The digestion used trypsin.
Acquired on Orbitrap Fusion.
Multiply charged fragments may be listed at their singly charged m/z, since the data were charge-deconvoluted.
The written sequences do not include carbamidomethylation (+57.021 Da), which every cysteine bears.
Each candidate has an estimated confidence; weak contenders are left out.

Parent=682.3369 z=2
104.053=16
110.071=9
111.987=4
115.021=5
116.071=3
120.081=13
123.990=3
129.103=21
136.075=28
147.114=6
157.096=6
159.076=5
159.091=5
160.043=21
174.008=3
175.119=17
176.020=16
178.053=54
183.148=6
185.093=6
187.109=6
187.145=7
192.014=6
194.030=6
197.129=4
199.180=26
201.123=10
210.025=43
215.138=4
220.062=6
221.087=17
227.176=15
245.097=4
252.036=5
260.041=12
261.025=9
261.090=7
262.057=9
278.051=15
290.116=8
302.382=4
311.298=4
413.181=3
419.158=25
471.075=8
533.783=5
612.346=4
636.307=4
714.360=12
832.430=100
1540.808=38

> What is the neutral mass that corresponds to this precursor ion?
Mass (neutral) 1362.659 Da, computed as (m/z − 1.00728) × 2.

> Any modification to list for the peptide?
No modifications to list.

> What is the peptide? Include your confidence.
{"TGMEIPVGSGPYR": "very strong, 99%"}

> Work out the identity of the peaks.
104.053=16 imm(M)
110.071=9 unknown
111.987=4 unknown
115.021=5 unknown
116.071=3 unknown
120.081=13 unknown
123.990=3 unknown
129.103=21 unknown
136.075=28 imm(Y)
147.114=6 unknown
157.096=6 unknown
159.076=5 b2
159.091=5 unknown
160.043=21 unknown
174.008=3 unknown
175.119=17 y1
176.020=16 unknown
178.053=54 unknown
183.148=6 unknown
185.093=6 unknown
187.109=6 unknown
187.145=7 unknown
192.014=6 unknown
194.030=6 unknown
197.129=4 unknown
199.180=26 unknown
201.123=10 unknown
210.025=43 unknown
215.138=4 unknown
220.062=6 unknown
221.087=17 unknown
227.176=15 unknown
245.097=4 unknown
252.036=5 unknown
260.041=12 unknown
261.025=9 unknown
261.090=7 unknown
262.057=9 unknown
278.051=15 unknown
290.116=8 b3
302.382=4 unknown
311.298=4 unknown
413.181=3 unknown
419.158=25 b4
471.075=8 unknown
533.783=5 unknown
612.346=4 unknown
636.307=4 y6
714.360=12 unknown
832.430=100 y8
1540.808=38 unknown